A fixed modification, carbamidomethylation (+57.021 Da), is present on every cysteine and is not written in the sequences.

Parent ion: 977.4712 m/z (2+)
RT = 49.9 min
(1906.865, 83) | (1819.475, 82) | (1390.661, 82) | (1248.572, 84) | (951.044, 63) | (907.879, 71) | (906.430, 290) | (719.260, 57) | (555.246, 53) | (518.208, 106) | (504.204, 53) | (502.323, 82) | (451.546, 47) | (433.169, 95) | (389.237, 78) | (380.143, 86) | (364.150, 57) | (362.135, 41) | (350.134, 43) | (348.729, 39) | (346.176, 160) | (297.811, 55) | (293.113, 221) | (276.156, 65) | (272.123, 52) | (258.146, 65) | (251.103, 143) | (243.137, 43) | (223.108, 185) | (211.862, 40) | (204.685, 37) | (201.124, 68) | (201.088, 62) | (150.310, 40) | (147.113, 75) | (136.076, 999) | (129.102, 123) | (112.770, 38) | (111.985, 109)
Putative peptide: LSYEAAADNLSSDDIIEK (good, 90%)
Error: +3.3 ppm
Share of listed intensity explained: 72%
Protein match: ATPase (TPE_2647, S6A982)
Location: 306-323
Assigned peaks: 129.102 (y1-H2O); 136.076 (imm. Y); 147.113 (y1); 201.088 (EA internal); 201.124 (b2); 223.108 (SY-CO internal); 251.103 (SY internal); 258.146 (y2-H2O); 272.123 (EAA internal); 276.156 (y2); 293.113 (YE internal); 346.176 (b3-H2O); 362.135 (SYE-H2O internal); 364.150 (YEA internal); 380.143 (SYE internal); 389.237 (y3); 502.323 (y4); 906.430 (y8); 1248.572 (y11); 1390.661 (y13)

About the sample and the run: The sample: organism: Treponema pedis; material: cell pellet. The digestion used trypsin. MS used: Q Exactive.